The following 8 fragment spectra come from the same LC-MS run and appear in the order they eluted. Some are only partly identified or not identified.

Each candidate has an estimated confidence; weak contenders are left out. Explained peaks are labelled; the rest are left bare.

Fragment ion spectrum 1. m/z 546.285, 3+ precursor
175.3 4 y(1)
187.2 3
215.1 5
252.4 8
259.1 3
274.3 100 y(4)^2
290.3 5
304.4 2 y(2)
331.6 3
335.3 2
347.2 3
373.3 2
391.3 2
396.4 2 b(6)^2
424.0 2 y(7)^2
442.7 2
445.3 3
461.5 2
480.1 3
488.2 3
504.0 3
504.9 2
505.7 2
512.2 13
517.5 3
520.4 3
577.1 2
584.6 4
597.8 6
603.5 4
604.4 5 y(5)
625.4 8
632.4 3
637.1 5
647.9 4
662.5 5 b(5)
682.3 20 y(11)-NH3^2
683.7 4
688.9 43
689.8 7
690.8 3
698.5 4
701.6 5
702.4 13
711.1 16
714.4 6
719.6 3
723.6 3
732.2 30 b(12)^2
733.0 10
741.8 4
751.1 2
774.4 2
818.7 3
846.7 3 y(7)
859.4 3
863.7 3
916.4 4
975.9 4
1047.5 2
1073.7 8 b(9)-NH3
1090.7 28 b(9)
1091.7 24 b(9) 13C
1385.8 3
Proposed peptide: TRYIQT[+27.9949]ELGSRER
Certainty: medium, 65%
Alternative assignments: [+27.9949]-TRYIQTELGSRER (very low, 5%)
The doubt is over which residue is modified.

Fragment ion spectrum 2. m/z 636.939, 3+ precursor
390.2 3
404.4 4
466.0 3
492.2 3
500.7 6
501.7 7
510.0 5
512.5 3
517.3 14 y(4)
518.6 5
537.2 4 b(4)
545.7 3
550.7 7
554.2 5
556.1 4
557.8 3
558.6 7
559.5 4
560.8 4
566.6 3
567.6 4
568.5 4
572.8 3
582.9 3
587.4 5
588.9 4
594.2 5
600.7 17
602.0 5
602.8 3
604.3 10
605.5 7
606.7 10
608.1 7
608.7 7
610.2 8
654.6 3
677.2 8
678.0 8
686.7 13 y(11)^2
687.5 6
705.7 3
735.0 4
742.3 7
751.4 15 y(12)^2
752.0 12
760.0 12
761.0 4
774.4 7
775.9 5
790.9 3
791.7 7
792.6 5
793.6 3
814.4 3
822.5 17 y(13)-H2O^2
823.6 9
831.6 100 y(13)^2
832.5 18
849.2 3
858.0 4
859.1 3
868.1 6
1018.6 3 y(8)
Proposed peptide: SC[+57.0215]C[+57.0215]EEQN[-17.0265]KVNC[+57.0215]LQTR
Certainty: very low, 30%
Alternative assignments: SC[+57.0215]C[+57.0215]EEQNKVN[-17.0265]C[+57.0215]LQTR (very low, 25%); SC[+57.0215]C[+57.0215]EEQ[-17.0265]NKVNC[+57.0215]LQTR (very low, 15%)
The doubt is over which residue is modified.

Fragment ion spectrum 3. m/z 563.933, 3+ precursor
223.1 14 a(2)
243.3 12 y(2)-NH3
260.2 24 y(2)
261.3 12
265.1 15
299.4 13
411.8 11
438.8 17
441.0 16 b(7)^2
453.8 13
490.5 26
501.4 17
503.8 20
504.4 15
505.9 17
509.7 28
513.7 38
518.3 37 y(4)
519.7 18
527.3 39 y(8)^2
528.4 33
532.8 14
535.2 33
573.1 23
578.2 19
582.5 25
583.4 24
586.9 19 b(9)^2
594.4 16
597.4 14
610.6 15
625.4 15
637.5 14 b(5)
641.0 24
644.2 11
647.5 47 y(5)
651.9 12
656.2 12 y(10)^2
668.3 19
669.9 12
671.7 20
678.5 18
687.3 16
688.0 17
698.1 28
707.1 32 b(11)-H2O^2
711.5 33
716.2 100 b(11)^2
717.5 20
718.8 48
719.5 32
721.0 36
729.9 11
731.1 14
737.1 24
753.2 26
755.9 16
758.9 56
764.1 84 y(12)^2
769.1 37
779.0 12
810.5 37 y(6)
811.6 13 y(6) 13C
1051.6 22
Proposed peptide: YSEKEDKYEEEIK
Certainty: low, 60%
Alternative assignments: [+27.9949]-YSTKEDKYEEEIK (very low, 10%)

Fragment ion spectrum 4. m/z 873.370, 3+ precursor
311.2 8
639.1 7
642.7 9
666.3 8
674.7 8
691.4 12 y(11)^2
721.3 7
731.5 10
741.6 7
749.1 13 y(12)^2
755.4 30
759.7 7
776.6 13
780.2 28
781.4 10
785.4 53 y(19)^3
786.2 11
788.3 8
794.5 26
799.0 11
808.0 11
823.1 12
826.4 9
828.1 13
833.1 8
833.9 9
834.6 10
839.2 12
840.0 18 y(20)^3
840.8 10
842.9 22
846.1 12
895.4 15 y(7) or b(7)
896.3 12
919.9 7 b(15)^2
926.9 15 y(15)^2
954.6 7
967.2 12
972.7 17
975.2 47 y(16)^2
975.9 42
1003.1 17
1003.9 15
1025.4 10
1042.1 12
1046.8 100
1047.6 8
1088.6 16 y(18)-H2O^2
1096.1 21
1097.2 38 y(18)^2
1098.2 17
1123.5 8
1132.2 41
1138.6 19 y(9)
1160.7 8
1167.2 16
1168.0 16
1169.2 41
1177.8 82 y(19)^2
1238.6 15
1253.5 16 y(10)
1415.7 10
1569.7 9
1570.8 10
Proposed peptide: TYC[+57.0215]S[+27.9949]EPEKVDKDNEDFQESNR
Certainty: medium, 70%
Alternative assignments: [+27.9949]-TYC[+57.0215]SEPEKVDKDNEDFQESNR (very low, 15%)
The doubt is over which residue is modified.
Source protein: Ceruloplasmin (CP, P00450)
Species: Homo sapiens

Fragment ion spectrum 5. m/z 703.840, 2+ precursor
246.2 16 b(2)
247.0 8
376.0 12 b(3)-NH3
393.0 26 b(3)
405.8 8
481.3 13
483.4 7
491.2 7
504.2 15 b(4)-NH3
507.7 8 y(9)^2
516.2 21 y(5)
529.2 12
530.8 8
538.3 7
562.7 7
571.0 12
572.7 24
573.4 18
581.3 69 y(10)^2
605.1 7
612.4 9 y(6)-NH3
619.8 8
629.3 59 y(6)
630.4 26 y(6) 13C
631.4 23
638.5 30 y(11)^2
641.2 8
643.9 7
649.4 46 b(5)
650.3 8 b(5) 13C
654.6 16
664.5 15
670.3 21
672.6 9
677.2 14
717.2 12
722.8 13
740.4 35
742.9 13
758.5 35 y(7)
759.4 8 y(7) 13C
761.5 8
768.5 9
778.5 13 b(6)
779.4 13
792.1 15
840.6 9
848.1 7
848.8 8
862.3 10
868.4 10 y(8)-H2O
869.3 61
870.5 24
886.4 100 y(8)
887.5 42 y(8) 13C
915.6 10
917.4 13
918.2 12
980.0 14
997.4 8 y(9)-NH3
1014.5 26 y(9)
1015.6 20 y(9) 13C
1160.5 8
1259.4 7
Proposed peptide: MNFKQELNGN[-17.0265]TK
Certainty: very low, 35%
Alternative assignments: MNFKQELN[-17.0265]GNTK (very low, 35%)
The doubt is over which residue is modified.

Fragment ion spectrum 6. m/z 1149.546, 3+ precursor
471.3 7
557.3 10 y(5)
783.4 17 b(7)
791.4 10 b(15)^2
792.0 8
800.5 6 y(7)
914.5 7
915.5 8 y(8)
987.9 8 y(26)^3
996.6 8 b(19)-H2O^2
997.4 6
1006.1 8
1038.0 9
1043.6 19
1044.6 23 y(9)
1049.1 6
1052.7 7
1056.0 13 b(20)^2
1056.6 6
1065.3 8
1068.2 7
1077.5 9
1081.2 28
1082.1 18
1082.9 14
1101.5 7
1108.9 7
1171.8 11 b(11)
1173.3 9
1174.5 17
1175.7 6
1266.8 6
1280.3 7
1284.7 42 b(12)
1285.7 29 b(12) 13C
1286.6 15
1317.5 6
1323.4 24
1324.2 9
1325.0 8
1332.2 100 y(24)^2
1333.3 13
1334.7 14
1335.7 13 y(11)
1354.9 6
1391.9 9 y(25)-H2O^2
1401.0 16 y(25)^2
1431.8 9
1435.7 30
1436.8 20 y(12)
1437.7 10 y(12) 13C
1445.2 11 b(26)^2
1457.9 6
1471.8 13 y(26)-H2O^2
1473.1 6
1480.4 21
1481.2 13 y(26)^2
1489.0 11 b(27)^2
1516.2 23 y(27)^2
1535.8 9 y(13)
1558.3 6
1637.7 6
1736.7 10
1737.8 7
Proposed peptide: SIDVAC[+57.0215]HPGYALPKAQTTVTC[+57.0215]MEN[+0.9840]GWSPTPR selected as M+1
Certainty: medium, 65%
Alternative assignments: SIDVAC[+57.0215]HPGYALPKAQ[+0.9840]TTVTC[+57.0215]MENGWSPTPR selected as M+1 (very low, 20%); SIDVAC[+57.0215]HPGYALPKAQTTVTC[+57.0215]MENGWSPTPR selected as M+2 (very low, 5%)
Either deamidation, or the instrument picked a heavier isotope.
Source protein: Complement factor H (CFH, P08603)
Species: Homo sapiens

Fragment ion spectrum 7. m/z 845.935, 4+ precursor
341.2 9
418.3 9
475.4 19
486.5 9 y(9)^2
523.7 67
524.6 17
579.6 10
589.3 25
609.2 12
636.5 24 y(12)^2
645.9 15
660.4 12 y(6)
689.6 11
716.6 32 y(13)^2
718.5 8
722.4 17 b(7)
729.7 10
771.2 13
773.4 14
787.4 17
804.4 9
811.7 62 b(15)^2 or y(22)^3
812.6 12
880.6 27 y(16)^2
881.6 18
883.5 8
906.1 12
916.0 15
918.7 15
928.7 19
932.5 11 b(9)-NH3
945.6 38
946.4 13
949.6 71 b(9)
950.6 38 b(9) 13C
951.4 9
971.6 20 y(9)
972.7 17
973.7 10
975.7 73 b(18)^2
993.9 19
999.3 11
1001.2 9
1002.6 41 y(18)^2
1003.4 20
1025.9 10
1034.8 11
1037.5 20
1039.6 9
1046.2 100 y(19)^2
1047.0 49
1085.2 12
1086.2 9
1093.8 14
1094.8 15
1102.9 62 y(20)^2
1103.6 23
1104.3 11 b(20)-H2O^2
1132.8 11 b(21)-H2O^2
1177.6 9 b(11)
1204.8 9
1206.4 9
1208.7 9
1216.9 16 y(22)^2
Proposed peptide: VPNQGIIINPMLSDETNIC[+57.0215]N[+0.9840]GKPVDGLTTLR
Certainty: low, 40%
Alternative assignments: none in contention

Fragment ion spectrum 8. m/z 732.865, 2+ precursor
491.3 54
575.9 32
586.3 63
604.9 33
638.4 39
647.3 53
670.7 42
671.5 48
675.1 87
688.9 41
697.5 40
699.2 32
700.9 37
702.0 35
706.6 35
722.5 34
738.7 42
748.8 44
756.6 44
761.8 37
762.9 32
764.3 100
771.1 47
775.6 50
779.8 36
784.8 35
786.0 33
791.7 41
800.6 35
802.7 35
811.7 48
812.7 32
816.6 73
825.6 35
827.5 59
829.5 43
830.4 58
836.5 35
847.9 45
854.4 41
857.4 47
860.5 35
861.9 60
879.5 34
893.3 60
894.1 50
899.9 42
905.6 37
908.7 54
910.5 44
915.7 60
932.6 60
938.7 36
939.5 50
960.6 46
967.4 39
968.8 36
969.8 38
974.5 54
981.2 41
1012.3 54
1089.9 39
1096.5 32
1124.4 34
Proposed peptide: none found

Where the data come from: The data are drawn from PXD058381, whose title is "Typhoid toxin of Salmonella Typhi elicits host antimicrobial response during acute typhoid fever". The sample originates from Homo sapiens. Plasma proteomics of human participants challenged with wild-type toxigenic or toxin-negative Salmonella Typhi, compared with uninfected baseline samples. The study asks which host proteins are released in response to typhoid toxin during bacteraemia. Plasma immunodepleted of 14 abundant proteins (MARS-14), acetone precipitated, S-Trap trypsin digestion; nanoLC (125 min gradient, C18) on Orbitrap Elite, label-free quantification with MaxQuant. The sample: material: blood plasma, immunodepleted of 14 abundant proteins. The digest was prepared with trypsin. Recorded with CID fragmentation (instrument: LTQ Orbitrap Elite). Fragment m/z values are accurate only to about 0.5.